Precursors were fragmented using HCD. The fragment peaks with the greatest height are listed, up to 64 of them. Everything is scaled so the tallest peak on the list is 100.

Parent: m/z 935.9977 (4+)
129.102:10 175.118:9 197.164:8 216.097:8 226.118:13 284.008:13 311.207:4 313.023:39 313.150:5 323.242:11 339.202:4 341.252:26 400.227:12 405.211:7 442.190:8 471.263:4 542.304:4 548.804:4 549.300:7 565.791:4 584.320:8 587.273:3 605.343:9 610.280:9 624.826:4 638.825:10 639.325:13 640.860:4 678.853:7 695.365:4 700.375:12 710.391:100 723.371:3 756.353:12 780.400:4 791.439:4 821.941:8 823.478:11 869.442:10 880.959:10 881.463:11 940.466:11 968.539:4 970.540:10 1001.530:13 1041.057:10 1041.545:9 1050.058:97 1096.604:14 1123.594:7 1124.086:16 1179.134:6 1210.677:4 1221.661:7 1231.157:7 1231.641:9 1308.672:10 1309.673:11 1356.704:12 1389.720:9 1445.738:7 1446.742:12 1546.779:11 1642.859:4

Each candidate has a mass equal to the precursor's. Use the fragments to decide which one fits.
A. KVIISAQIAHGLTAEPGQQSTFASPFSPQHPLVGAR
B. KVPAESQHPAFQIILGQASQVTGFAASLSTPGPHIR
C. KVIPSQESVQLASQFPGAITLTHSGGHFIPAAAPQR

KVIPSQESVQLASQFPGAITLTHSGGHFIPAAAPQR, candidate C. How many b and y ions match? 2 for A, 2 for B and 26 for C.

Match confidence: confident
Peak labels:
710.391  y7
1050.058  y21²⁺
341.252  b3
1096.604  b10
1001.530  y20²⁺
226.118  internal PQ
400.227  y3
700.375  y21³⁺
1446.742  y14 13C
881.463  y17²⁺ 13C
823.478  y8
1309.673  y13 13C
323.242  b3-H2O
1546.779  y15
1308.672  y13
1041.057  y21-H2O²⁺
880.959  y17²⁺
970.540  y9
1041.545  b20²⁺
605.343  b11²⁺
175.118  y1
821.941  b15²⁺
442.190  internal PSQE
216.097  internal SQ
1445.738  y14
1123.594  y22²⁺
1221.661  y12
313.150  internal PSQ
968.539  b9
471.263  y4
542.304  y5
640.860  b12²⁺
548.804  b10²⁺
1642.859  b15
339.202  internal PGAI
723.371  y14²⁺